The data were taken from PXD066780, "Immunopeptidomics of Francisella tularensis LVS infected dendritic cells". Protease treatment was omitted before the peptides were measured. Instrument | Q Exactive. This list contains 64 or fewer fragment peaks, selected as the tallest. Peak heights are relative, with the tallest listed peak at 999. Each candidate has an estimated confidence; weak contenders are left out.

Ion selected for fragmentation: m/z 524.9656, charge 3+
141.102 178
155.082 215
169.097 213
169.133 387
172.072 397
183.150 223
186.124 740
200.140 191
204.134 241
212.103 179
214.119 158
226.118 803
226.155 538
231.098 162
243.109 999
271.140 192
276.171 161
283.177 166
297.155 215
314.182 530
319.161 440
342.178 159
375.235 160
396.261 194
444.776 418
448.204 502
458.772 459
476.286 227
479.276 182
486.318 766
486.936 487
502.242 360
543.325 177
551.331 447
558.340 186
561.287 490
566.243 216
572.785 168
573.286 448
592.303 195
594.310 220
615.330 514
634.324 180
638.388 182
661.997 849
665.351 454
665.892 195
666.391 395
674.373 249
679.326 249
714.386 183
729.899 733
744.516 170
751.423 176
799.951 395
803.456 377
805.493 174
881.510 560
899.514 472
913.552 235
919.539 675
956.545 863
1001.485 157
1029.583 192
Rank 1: AGNVFKGPKLLEDKG [firm]
Modified residues: none
Precursor mass error: +5.0 ppm
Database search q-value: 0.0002
Source protein: Adhesion G protein-coupled receptor G3 (Adgrg3, Q8R0T6)
Location: 157-171
Precursor neutral mass: 1571.875 Da
Peak annotations:
243.109  b3+
956.545  y9+
186.124  y2-H2O+
314.182  a4+
448.204  y4+
561.287  y5+
899.514  b9+
319.161  y3+
204.134  y2+
665.892  y12++
396.261  internal-GPKL
271.140  internal-GNV
751.423  y14++
283.177  internal-KGP
342.178  b4+